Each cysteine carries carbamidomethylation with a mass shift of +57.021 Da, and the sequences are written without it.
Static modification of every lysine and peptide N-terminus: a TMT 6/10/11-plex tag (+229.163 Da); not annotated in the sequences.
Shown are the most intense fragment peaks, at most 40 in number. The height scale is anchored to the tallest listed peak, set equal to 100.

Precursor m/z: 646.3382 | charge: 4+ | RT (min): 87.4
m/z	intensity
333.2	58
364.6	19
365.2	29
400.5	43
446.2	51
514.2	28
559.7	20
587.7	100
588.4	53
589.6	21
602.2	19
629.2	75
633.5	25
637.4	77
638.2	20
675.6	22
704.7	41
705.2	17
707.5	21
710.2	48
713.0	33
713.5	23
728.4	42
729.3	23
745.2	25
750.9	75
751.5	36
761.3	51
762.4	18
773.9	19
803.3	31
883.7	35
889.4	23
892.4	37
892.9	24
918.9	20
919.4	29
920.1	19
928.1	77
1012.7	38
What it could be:
1) VDGGAVANNFLMQFQSDILGTR (confidence 90%)
Precursor mass error: +2.9 ppm
Backbone bonds with an ion: 12 of 21
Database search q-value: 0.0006
Protein: Glycerol kinase (glpK, P0A6F4)
Location: 409-430
Species: Escherichia coli
Observed mass: 2581.324 Da
Order not shown by the fragments: V1-A5, L11-M12, S16-D17, G20-R22
Peak labels:
333.2	58	y3
364.6	19	?
365.2	29	?
400.5	43	?
446.2	51	y4
514.2	28	b9^2
559.7	20	?
587.7	100	?
588.4	53	?
589.6	21	?
602.2	19	?
629.2	75	b5
633.5	25	?
637.4	77	?
638.2	20	?
675.6	22	?
704.7	41	y12^2
705.2	17	?
707.5	21	?
710.2	48	b12^2
713.0	33	?
713.5	23	?
728.4	42	b6
729.3	23	b6 13C
745.2	25	?
750.9	75	?
751.5	36	?
761.3	51	y7
762.4	18	y7 13C
773.9	19	b13^2
803.3	31	?
883.7	35	?
889.4	23	y8
892.4	37	y15^2
892.9	24	?
918.9	20	y16-H2O^2
919.4	29	?
920.1	19	?
928.1	77	y16^2
1012.7	38	b17^2

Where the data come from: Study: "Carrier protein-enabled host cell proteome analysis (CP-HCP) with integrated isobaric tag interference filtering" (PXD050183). The sample under study is from Escherichia coli. Experimental condition: strain: DH5-alpha; material: cell lysate digest; medium: LB broth. Proteins were cut into peptides with trypsin. Run on Orbitrap Fusion, fragmented with CID. MS2 resolution: low (0.5 m/z tolerance).